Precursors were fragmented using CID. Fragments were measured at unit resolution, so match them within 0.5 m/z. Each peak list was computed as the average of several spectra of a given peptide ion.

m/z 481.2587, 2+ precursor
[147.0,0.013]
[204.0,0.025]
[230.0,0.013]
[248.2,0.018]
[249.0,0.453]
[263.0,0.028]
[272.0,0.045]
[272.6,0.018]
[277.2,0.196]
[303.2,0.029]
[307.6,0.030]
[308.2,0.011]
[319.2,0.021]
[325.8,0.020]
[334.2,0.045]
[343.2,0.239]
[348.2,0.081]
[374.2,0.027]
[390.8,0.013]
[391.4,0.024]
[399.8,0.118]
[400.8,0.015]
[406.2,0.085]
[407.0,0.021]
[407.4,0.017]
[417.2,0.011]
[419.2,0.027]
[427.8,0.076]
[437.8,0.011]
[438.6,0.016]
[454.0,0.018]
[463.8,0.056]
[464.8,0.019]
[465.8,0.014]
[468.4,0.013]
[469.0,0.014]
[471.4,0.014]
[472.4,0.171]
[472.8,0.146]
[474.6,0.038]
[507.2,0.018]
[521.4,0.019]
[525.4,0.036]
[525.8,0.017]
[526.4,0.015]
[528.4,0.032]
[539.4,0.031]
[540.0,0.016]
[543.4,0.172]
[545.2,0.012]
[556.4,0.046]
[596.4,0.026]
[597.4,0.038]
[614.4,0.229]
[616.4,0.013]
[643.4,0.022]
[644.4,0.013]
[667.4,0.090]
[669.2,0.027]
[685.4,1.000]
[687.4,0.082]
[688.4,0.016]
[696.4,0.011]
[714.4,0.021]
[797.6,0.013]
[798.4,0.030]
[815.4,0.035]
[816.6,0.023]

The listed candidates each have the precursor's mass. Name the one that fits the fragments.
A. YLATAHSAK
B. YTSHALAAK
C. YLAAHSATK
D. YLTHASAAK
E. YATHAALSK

Choice C, YLAAHSATK. Matched fragment ions of the b and y series: 10 for A, 4 for B, 20 for C, 7 for D and 7 for E.

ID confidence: 0.99
Fragment assignments: y7 (685.4), a2 (249.0), y7++ (343.2), y6 (614.4), b2 (277.2), y5 (543.4), precursor-H2O++ (472.4), y8++ (399.8), y7-H2O (667.4), y4 (406.2), b3 (348.2), b5 (556.4), y6-NH3 (597.4), y5-H2O (525.4), b8 (815.4), a5 (528.4), b4 (419.2), y6-H2O (596.4), b8 isotope (816.6), b6 (643.4), y3 (319.2), b7 (714.4)